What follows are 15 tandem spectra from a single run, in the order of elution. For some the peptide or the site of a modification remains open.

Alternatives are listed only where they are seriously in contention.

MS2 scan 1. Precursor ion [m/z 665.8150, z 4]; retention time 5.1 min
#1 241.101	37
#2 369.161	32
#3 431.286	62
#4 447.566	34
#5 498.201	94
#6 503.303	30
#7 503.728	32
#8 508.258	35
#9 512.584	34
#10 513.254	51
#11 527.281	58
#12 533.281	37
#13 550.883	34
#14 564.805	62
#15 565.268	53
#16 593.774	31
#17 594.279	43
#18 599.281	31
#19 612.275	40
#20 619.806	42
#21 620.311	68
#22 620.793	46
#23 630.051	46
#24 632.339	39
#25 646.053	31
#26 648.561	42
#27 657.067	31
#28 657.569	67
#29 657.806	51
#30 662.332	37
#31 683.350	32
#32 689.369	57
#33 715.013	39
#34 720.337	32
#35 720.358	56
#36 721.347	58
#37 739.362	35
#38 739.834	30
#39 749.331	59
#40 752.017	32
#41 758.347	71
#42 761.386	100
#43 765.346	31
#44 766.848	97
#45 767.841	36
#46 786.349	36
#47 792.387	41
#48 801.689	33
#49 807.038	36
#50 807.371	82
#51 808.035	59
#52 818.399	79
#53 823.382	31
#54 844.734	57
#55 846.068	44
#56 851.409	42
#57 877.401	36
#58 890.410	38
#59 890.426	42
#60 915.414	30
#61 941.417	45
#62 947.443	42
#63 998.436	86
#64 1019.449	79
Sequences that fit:
- [+57.0215]-QLEEEKNSLQEQQEEEEEARK (doubtful, 30%)
Matched peaks: y4 (503.30); y9-H2O²⁺ (565.27); b10-H2O²⁺ (619.81); y5 (632.34); y6 (761.39); y12²⁺ (766.85); y13²⁺ (823.38); b14-NH3²⁺ (877.40); y7 (890.43); y15-NH3²⁺ (915.41); b15-H2O²⁺ (941.42); b8-NH3 (998.44); y8 (1019.45)

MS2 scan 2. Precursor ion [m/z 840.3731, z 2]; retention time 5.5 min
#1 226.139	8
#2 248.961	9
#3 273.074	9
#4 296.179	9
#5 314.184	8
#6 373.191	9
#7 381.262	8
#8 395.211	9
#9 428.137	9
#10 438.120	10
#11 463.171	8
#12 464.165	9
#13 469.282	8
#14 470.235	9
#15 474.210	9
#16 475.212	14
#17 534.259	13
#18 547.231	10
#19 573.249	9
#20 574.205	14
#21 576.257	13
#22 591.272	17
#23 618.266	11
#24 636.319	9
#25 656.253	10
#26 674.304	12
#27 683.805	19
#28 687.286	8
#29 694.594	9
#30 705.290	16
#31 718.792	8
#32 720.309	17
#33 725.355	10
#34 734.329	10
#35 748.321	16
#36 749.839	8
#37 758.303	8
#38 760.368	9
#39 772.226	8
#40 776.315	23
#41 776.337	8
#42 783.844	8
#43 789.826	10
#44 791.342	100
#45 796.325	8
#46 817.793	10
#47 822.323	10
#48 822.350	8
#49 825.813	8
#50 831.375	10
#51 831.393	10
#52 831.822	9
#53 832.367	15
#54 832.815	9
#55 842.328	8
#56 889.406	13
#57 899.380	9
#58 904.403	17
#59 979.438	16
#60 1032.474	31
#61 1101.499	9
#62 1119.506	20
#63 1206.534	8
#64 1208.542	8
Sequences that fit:
- IAEC[+57.0215]SSQLAEEEE[+57.0215]K (doubtful, 25%)
- IAEC[+57.0215]SSQLAEE[+57.0215]EEK (doubtful, 25%)
- IAEC[+57.0215]SSQLAEEE[+57.0215]EK (doubtful, 25%)
The doubt is over which residue is modified.
Matched peaks, assuming the first: b4 (474.21); y4-H2O (573.25); internal-EEEE[+57.0215] (574.21); y4 (591.27); y11²⁺ (683.81); y5 (720.31); y12²⁺ (748.32); b7-H2O (758.30); b7 (776.32); y13²⁺ (783.84); y6 (791.34); parent-H2O²⁺ (831.38); b8 (889.41); y8 (1032.47); y9-H2O (1101.50); y9 (1119.51); y10 (1206.53)

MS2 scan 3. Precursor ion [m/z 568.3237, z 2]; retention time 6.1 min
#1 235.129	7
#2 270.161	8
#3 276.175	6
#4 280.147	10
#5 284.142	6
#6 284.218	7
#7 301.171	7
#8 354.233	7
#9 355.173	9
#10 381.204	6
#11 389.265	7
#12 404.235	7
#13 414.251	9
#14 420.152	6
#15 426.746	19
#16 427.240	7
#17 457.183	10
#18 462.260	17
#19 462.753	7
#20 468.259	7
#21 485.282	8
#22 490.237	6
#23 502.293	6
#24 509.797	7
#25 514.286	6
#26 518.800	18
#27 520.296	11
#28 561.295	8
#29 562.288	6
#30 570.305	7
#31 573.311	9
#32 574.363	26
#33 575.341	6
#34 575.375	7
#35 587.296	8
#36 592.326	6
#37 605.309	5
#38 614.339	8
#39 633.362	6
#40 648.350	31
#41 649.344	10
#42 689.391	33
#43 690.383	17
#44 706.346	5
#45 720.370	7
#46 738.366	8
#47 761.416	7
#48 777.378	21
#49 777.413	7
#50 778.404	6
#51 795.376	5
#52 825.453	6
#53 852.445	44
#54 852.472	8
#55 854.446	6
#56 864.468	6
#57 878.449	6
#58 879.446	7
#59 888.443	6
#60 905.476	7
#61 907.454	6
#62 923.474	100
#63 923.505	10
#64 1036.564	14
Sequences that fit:
- VLAYDKLE[+57.0215]K (tentative, 60%)
- VLAYDK[+57.0215]LEK (doubtful, 10%)
The doubt is over which residue is modified.
Matched peaks, assuming the first: b5 (562.29); y4 (574.36); y5 (689.39); b6 (690.38); y6 (852.45); y7-H2O (905.48); y7 (923.47); y8 (1036.56)

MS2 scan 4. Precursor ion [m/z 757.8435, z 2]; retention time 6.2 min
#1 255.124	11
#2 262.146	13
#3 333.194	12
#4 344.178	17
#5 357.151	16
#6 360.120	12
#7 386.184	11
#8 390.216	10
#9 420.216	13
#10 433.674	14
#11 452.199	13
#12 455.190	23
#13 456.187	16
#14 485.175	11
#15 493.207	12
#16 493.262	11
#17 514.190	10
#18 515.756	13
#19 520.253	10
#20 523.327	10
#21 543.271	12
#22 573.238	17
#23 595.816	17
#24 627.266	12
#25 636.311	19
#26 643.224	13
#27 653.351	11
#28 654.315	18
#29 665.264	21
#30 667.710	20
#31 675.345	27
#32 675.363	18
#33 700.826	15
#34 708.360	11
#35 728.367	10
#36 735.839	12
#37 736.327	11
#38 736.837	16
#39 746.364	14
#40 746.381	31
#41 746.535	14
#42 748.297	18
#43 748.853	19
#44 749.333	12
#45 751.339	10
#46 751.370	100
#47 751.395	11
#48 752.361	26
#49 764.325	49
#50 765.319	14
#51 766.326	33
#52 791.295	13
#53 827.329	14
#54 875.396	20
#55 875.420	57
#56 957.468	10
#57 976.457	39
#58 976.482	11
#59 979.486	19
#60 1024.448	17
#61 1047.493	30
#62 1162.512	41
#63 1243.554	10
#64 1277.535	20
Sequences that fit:
- DRDDYVPYTGE[+57.0215]K (doubtful, 35%)
Matched peaks: b4-NH3 (485.18); y5-H2O (636.31); y5 (654.32); b5 (665.26); parent-H2O²⁺ (748.85); parent-NH3²⁺ (749.33); y6 (751.37); b6 (764.33); b8 (1024.45); y10 (1243.55)

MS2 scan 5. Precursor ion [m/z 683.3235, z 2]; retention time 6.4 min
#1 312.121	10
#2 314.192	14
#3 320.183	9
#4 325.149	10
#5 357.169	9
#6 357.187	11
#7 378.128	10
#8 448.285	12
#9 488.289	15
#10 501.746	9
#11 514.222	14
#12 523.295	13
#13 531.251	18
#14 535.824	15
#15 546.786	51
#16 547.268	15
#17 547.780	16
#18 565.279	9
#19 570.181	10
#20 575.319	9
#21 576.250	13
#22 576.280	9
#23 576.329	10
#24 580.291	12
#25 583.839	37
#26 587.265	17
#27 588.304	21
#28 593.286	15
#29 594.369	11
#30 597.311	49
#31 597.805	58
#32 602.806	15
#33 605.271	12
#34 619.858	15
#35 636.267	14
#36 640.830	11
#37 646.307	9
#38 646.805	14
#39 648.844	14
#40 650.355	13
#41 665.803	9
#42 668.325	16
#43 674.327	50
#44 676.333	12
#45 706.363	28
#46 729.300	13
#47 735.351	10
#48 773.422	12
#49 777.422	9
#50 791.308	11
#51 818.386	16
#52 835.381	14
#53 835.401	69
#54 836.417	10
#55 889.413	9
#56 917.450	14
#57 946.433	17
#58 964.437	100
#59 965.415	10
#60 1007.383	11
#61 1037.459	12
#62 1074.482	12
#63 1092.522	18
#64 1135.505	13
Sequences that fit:
- [+57.0215]-DTKEEMSELAR (doubtful, 30%)
- D[+57.0215]TKEEMSELAR (doubtful, 25%)
- DTK[+57.0215]EEMSELAR (doubtful, 10%)
The doubt is over which residue is modified.
Matched peaks, assuming the first: y4 (488.29); b4-NH3 (514.22); b4 (531.25); y5 (575.32); b10-H2O²⁺ (587.27); parent-H2O²⁺ (674.33); y6 (706.36); b6 (791.31); y7-NH3 (818.39); y7 (835.40); y8-H2O (946.43); y8 (964.44); b8 (1007.38); y9 (1092.52)

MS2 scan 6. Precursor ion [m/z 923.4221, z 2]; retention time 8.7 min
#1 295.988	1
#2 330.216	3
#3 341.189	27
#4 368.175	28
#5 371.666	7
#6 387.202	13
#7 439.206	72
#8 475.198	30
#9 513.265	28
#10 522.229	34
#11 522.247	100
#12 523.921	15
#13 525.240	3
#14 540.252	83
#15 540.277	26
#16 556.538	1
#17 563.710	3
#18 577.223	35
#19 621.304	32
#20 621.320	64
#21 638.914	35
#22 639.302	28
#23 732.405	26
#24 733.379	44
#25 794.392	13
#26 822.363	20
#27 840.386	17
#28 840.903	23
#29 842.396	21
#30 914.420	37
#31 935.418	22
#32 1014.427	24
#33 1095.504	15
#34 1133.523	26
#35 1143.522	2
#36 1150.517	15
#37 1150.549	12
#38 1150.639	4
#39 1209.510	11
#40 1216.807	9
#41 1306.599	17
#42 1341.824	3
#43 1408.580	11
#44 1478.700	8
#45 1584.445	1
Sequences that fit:
- [+57.0215]-YFATVGGSASDTNIEEK (leaning, 75%)
Matched peaks: b3 (439.21); b4-H2O (522.23); b4 (540.25); b5-H2O (621.30); b5 (639.30); y6 (733.38); b8-H2O (822.36); b8 (840.39); parent-H2O²⁺ (914.42); y8 (935.42); y11 (1150.52); y13 (1306.60); y15 (1478.70)

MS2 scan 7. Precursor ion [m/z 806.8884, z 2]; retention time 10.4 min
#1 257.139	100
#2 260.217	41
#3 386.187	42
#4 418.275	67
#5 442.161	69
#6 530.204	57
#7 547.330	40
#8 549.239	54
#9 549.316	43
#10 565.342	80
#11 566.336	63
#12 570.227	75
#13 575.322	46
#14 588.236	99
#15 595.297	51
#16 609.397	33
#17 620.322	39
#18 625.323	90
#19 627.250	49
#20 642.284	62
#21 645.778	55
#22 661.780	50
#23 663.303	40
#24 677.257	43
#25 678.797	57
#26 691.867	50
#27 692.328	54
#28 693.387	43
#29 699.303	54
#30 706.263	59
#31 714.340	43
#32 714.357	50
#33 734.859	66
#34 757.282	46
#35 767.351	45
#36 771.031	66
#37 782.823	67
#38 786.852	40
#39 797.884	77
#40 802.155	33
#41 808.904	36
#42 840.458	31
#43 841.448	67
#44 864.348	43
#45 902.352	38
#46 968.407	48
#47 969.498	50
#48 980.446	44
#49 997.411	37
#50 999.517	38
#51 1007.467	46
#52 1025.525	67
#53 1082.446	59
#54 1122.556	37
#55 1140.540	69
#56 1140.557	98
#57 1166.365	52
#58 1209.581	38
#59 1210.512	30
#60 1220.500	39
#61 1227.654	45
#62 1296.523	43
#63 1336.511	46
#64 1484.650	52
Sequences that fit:
- [+57.0215]-AGAESDGQFQFTGIK (doubtful, 35%)
Matched peaks: y5-H2O (547.33); y5 (565.34); b6-H2O (570.23); b6 (588.24); y6 (693.39); y13²⁺ (714.34); parent-H2O²⁺ (797.88); y7 (840.46); b9-H2O (902.35); y9 (1025.53); y10-H2O (1122.56); y10 (1140.56); y11-H2O (1209.58); b12 (1296.52); b13-NH3 (1336.51)

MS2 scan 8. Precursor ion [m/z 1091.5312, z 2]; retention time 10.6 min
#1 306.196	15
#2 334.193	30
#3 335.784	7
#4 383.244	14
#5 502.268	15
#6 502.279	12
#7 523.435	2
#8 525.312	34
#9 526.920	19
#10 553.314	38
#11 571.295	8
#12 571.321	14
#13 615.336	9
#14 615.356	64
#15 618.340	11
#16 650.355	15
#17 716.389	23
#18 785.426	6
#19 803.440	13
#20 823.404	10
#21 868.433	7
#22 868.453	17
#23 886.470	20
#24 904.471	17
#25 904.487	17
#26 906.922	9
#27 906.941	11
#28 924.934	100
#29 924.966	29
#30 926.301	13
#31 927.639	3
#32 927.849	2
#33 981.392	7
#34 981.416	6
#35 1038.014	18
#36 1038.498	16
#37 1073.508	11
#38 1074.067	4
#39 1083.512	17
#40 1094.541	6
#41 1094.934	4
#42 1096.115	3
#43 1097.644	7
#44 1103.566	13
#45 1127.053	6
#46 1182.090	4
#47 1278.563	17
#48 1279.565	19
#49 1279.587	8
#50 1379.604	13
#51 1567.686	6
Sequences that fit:
- [+57.0215]-YLPAITSTPTVNENDSSTSK (tentative, 40%)
Matched peaks: b4 (502.27); b5 (615.36); b6 (716.39); b7-H2O (785.43); b7 (803.44); b8-H2O (886.47); b8 (904.47); y18²⁺ (924.93); y9 (981.42); y12 (1278.56); y12+i (1279.57); y13 (1379.60); y15 (1567.69)

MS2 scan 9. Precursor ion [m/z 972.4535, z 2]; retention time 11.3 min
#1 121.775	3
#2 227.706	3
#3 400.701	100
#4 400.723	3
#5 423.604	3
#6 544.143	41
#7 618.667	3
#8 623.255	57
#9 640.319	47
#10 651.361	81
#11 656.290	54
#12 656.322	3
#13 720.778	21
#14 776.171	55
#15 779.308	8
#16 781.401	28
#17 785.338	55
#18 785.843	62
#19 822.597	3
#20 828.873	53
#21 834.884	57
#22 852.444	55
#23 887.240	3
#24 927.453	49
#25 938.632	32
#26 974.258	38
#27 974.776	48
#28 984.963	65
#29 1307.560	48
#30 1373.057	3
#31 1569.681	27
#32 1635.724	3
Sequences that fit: not identified

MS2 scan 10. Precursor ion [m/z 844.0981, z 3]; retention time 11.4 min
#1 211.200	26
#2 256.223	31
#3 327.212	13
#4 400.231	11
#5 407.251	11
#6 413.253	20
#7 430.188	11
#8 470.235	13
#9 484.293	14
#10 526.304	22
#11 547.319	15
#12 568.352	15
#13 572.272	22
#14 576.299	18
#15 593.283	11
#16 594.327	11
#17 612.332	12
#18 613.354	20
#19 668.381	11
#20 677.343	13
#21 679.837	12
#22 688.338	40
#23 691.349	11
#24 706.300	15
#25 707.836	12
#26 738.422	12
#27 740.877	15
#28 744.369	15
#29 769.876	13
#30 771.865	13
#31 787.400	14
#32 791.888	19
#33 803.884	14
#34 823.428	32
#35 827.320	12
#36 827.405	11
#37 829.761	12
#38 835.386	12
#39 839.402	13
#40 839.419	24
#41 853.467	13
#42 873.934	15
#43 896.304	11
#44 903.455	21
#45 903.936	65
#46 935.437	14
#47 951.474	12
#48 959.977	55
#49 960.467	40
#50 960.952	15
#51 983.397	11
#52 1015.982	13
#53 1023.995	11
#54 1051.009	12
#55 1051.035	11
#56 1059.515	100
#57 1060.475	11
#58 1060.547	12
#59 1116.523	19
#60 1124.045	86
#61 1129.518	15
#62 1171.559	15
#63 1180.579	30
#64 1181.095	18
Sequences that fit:
- [+57.0215]-LLEAQLQAQSLEHEEEVEHLK (doubtful, 30%)
Matched peaks: y4 (526.30); b5-H2O (594.33); b5 (612.33); y13²⁺ (803.88); y14²⁺ (839.40); b7 (853.47); y16-NH3²⁺ (951.47); y16²⁺ (959.98); y17²⁺ (1024.00); y18-NH3²⁺ (1051.01); y18²⁺ (1059.52); y19²⁺ (1124.05); y20-H2O²⁺ (1171.56); y20²⁺ (1180.58)

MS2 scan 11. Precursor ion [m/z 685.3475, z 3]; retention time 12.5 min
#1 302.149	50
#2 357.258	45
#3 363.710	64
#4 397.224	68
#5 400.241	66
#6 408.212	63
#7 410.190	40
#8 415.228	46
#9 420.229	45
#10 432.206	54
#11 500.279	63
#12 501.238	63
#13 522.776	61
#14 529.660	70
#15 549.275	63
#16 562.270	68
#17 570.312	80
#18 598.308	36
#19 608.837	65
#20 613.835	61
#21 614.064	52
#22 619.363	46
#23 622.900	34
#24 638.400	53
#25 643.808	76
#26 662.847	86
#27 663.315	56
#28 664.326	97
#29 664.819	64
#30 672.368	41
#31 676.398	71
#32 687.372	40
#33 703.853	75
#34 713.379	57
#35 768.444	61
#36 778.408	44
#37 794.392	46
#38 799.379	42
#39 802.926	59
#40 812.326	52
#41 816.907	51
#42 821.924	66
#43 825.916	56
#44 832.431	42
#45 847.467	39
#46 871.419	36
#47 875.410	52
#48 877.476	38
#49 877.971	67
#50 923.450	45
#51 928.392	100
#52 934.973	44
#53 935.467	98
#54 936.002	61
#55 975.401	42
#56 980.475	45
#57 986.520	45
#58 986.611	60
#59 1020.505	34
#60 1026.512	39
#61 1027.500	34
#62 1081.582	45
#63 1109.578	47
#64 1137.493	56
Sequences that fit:
- [+57.0215]-GADLSLVDSLGHNALHYSK (doubtful, 35%)
Matched peaks: y7-NH3²⁺ (408.21); b5 (501.24); y10²⁺ (570.31); b7 (713.38); y7 (832.43); y16²⁺ (877.48); y16²⁺+i (877.97); y17²⁺ (934.97); y9 (1026.51)

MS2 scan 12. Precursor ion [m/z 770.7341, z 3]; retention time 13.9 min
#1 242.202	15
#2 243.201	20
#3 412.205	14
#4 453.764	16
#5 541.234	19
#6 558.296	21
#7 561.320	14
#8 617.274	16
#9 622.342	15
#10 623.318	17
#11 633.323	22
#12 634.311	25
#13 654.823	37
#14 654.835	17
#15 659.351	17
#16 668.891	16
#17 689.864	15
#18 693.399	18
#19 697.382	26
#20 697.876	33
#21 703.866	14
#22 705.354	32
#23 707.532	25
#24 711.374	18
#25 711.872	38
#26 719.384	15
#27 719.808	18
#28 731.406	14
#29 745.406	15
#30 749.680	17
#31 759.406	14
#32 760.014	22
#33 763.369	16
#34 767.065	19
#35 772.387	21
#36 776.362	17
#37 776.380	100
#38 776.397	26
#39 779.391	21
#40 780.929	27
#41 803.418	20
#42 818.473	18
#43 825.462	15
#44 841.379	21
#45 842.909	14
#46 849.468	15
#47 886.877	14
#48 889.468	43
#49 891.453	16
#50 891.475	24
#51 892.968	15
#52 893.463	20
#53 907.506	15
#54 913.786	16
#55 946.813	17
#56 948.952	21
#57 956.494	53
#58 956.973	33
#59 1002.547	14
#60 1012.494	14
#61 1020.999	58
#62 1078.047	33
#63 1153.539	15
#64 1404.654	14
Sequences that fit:
- [+57.0215]-VLEELHKAEDSLLAADETAAK (doubtful, 30%)
Matched peaks: b7²⁺ (453.76); y6-NH3 (617.27); y6 (634.31); b11²⁺ (654.82); y7 (705.35); b12²⁺ (711.37); b13-NH3²⁺ (759.41); y8 (776.38); b14²⁺ (803.42); y9 (889.47); y18²⁺ (956.49); y10 (1002.55); y19-NH3²⁺ (1012.49); y19²⁺ (1021.00)

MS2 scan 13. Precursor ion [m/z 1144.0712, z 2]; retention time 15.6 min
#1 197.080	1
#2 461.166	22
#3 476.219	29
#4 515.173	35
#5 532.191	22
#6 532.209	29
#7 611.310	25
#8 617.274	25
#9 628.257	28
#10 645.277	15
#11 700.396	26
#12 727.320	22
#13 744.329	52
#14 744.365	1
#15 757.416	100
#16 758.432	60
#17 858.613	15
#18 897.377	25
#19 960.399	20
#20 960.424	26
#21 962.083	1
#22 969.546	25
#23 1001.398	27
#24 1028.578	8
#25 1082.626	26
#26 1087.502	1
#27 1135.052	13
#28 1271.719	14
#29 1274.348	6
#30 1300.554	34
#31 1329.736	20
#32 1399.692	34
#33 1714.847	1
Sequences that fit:
- [+57.0215]-GGC[+57.0215]EAIVDTGTSLLVGPVEEVK (doubtful, 35%)
Matched peaks: b5 (532.19); a6 (617.27); b6 (645.28); y6 (700.40); b7 (744.33); y7 (757.42); b9 (960.40); y9 (969.55); y10 (1082.63); parent-H2O²⁺ (1135.05)

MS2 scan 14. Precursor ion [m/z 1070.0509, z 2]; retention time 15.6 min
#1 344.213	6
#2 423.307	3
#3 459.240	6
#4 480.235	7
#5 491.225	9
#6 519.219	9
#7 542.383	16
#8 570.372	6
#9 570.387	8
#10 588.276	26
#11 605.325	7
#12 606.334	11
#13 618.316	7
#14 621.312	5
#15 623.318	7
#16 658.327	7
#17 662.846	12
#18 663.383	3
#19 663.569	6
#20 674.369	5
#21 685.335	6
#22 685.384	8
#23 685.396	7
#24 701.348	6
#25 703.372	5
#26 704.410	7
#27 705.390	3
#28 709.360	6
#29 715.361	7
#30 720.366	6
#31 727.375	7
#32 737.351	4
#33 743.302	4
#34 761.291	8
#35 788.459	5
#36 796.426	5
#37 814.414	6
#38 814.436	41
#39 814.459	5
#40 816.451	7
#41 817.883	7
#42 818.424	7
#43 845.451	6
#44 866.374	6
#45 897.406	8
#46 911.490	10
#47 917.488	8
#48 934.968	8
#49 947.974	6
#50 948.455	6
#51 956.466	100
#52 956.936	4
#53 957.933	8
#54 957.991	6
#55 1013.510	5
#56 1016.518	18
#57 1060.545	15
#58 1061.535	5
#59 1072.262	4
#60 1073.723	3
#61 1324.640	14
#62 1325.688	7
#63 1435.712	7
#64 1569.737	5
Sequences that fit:
- ILPVFDEPPNPTNVEESLK selected as M+1 (fairly confident, 85%)
Elemental formula: C97H152N22O32
Matched peaks: y4-NH3 (459.24); b5 (570.37); y5 (605.33); y5+i (606.33); internal-PNPTNV (623.32); y12²⁺ (662.85); b6 (685.40); y13²⁺ (727.38); b7-H2O (796.43); b7 (814.44); y7 (818.42); b8 (911.49); y17-NH3²⁺ (947.97); y17²⁺ (956.47); y9 (1016.52); parent-H2O²⁺ (1060.55); y13-H2O (1435.71)

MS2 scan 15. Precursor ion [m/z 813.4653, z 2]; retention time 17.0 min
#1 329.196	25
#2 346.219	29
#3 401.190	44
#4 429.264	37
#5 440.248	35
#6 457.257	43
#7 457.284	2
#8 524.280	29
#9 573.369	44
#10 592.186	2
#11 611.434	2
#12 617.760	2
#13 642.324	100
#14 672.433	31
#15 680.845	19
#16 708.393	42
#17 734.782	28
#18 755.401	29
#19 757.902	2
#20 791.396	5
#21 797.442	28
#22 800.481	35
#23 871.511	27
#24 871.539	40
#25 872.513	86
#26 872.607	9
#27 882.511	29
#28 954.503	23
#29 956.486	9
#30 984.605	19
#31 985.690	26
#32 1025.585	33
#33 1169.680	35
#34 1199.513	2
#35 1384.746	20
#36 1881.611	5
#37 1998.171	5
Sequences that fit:
- [+57.0215]-LASQANIAQVLAELK (tentative, 40%)
Matched peaks: y5 (573.37); b6 (642.32); y6 (672.43); b7 (755.40); y7 (800.48); y8 (871.51); b9 (954.50); y9 (984.61); y11 (1169.68)

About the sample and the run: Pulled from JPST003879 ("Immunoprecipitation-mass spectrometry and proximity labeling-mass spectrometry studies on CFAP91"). Sample origin: Mus musculus. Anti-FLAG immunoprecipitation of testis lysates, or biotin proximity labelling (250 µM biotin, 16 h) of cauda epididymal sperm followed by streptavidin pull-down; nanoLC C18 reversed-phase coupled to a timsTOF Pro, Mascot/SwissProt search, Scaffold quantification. Sample details: method: nanoLC-MS/MS, timsTOF Pro. For digestion, trypsin was used.